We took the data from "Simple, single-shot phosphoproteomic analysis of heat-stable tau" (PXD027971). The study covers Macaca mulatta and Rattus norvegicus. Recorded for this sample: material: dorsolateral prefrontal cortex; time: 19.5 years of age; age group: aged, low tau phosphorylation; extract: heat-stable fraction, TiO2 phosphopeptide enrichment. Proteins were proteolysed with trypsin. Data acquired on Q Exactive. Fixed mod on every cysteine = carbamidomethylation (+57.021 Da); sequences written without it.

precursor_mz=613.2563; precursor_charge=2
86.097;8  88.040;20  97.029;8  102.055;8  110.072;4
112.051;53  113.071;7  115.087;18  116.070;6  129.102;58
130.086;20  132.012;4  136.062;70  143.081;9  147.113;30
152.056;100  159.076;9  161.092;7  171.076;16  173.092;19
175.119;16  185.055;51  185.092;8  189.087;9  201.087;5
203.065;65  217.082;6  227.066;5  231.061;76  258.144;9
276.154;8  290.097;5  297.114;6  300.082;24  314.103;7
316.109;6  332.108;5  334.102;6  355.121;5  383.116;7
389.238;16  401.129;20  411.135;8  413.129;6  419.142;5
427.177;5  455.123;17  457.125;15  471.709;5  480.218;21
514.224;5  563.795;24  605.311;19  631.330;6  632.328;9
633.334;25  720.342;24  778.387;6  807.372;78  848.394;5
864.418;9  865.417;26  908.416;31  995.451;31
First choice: DDSTSDSELEK (0.99)
Calculated mass: 1224.4994 Da
Neutral mass: 1224.498 Da
Order not shown by the fragments: S7-E8
Explained peaks: [(147.113, "y1"), (276.154, "y2"), (389.238, "y3"), (605.311, "y5"), (720.342, "y6"), (807.372, "y7"), (908.416, "y8"), (995.451, "y9"), (231.061, "b2"), (419.142, "b4"), (129.102, "y1-H2O"), (130.086, "y1-NH3"), (258.144, "y2-H2O"), (300.082, "b3-H2O"), (401.129, "b4-H2O"), (88.040, "a1"), (203.065, "a2"), (290.097, "a3"), (161.092, "int(ST-CO)"), (171.076, "int(ST-H2O)"), (189.087, "int(ST)"), (217.082, "int(SE)"), (332.108, "int(DSE)"), (86.097, "imm L/I"), (102.055, "imm E")]